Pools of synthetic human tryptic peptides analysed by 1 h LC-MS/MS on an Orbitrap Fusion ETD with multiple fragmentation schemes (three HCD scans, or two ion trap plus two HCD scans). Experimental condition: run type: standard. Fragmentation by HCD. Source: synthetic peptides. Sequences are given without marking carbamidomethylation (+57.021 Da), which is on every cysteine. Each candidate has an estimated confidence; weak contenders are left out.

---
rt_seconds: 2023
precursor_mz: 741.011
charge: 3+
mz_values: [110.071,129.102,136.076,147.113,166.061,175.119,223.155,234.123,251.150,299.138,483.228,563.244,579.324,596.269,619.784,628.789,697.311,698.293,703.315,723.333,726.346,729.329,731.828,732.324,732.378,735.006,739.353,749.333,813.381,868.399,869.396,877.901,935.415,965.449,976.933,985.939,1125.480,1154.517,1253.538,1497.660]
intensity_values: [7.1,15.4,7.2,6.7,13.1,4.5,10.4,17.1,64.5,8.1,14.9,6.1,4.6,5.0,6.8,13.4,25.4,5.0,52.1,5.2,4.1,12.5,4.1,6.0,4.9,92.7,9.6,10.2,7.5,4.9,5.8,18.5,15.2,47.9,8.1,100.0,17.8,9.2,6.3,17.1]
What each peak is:
m/z 175.119: y1
m/z 579.324: y5
m/z 739.353: y6
m/z 868.399: y7
m/z 965.449: y8
m/z 483.228: y8++
m/z 1125.480: y9
m/z 563.244: y9++
m/z 1253.538: y10
m/z 1497.660: y12
m/z 749.333: y12++
m/z 813.381: y13++
m/z 877.901: y14++
m/z 935.415: y15++
m/z 985.939: y16++
m/z 703.315: y17+++
m/z 251.150: b2
m/z 596.269: b5
m/z 628.789: b10++
m/z 869.396: y14-NH3++
m/z 976.933: y16-H2O++
m/z 619.784: b10-H2O++
m/z 223.155: a2
m/z 735.006: precursor-H2O+++
m/z 110.071: H immonium
Rank 1: LHTDEKPFQCPECGLSFR
Assignment confidence: 0.99
Modified residues: only the fixed ones; Monoisotopic mass: 2220.0092 Da; Share of listed intensity explained: 79%; Cleavages seen: 13 of 17; Stretches of unproven order: P7-F8, G14-F17